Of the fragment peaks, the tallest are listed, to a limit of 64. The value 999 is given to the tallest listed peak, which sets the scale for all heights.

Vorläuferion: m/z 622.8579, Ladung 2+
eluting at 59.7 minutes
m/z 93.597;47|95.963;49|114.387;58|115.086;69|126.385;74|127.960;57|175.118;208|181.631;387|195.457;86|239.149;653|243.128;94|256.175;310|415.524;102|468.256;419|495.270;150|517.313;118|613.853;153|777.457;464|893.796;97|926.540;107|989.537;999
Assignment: VRPDFLVVGSR
Confidence in the match: 99%
Modifications: none
Error: -2.0 ppm
Share of listed intensity explained: 74%
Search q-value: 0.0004
Peak labels: y1+ (175.12), y7+ (777.46), y9+ (989.54), y9++ (495.27), b2+ (256.18), b4+ (468.26), b8+ (926.54), b2-NH3+ (239.15), precursor-H2O++ (613.85)

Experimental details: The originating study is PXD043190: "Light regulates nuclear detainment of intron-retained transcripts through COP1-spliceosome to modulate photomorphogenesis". Species: Arabidopsis thaliana. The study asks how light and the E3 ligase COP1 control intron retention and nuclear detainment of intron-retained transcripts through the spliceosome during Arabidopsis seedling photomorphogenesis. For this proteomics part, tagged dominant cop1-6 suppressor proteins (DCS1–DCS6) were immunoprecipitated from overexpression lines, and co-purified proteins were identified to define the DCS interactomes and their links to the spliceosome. Sample details: genotype: DCS2 overexpression (YFP tag); treatment: immunoprecipitation bait DCS2 (YFP tag). The peptides result from digestion with trypsin. The instrument was Orbitrap Fusion, and the fragmentation method was HCD.